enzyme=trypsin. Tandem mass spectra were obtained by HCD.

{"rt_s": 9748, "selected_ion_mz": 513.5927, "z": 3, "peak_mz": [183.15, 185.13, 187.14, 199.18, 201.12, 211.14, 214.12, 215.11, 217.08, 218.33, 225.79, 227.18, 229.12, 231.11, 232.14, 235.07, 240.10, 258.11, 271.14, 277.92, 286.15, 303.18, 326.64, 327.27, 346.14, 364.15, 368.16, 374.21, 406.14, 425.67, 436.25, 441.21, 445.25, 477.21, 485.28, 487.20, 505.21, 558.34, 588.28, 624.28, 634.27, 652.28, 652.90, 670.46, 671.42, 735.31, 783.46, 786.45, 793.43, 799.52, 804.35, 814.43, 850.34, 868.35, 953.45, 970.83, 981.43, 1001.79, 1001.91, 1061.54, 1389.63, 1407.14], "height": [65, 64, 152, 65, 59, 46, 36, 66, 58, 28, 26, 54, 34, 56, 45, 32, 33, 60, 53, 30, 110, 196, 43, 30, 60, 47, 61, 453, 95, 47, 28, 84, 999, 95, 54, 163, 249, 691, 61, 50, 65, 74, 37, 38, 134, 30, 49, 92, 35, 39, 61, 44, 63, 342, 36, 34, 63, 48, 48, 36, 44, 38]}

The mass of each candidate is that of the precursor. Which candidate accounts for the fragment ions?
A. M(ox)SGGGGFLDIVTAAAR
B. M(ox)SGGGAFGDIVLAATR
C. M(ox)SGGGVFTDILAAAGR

Select C (M(ox)SGGGVFTDILAAAGR).

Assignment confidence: 99%
Annotation: 185.13: int. LA, 199.18: int. IL-CO, 201.12: int. DI-CO, 214.12: int. GGV, 215.11: y2-NH3, 217.08: int. TD, 227.18: int. IL, 229.12: int. DI, 232.14: y2, 235.07: b2, 271.14: int. GGGV, 286.15: y3-NH3, 303.18: y3, 346.14: int. FTD-H2O, 364.15: int. FTD, 374.21: y4, 406.14: b5, 441.21: b6-CH4SO, 445.25: y5, 477.21: a6, 487.20: b6-H2O, 505.21: b6, 558.34: y6, 588.28: b7-CH4SO, 624.28: a7, 634.27: b7-H2O, 652.28: b7, 671.42: y7, 735.31: b8-H2O, 786.45: y8, 804.35: b9-CH4SO, 850.34: b9-H2O, 868.35: b9, 981.43: b10